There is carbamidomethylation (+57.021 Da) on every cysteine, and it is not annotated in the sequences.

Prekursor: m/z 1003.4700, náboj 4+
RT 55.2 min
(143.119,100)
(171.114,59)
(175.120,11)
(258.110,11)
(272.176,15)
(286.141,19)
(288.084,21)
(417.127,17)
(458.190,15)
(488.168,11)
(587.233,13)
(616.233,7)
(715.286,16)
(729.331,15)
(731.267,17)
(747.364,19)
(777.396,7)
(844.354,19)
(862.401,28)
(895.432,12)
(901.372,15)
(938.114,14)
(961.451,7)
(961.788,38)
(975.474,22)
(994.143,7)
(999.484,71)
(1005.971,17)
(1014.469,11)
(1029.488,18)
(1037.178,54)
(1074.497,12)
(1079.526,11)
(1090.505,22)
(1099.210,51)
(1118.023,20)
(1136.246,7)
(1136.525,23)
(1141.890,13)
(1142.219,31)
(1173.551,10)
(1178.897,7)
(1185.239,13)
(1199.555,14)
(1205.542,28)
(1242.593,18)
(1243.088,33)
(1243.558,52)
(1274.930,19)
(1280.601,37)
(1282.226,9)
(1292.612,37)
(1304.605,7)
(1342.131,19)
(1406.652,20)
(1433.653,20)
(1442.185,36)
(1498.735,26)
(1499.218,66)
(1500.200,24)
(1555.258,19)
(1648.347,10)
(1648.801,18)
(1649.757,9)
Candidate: AVDGDEQWILAEVVSYSHATNKYEVDDIDEEGKER with an M+1 precursor
Confidence in the match: fairly high
Mods: none
Elemental formula: C173H261N45O65
Share of listed intensity explained: 71%
Bonds covered: 24 of 34
Protein match: SAGA-associated factor 29 (SGF29, Q96ES7)
Residues the ladder does not order: A1-V2, G4-D5, A19-Y23, E30-E34
Identified fragments:
175.120 y1
747.364 y6
862.401 y7
975.474 y8
1090.505 y9
1205.542 y10
1304.605 y11
1433.653 y12
1005.971 y17(2+)
1074.497 y18(2+)
1118.023 y19(2+)
1199.555 y20(2+)
1243.088 y21(2+)
1292.612 y22(2+)
1342.131 y23(2+)
1406.652 y24(2+)
938.114 y24(3+)
1442.185 y25(2+)
961.788 y25(3+)
1498.735 y26(2+)
999.484 y26(3+)
1555.258 y27(2+)
1037.178 y27(3+)
1099.210 y28(3+)
1141.890 y29(3+)
1280.601 y33(3+)
171.114 b2
286.141 b3
458.190 b5
587.233 b6
715.286 b7
901.372 b8
1014.469 b9
961.451 y16-H2O(2+)
143.119 a2
258.110 internal EQ
288.084 internal DGD
417.127 internal DGDE
1142.219 y29(3+)+i

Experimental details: The origin of the sample is Homo sapiens. Proteolysis was carried out with trypsin. Note that fragmentation was by HCD.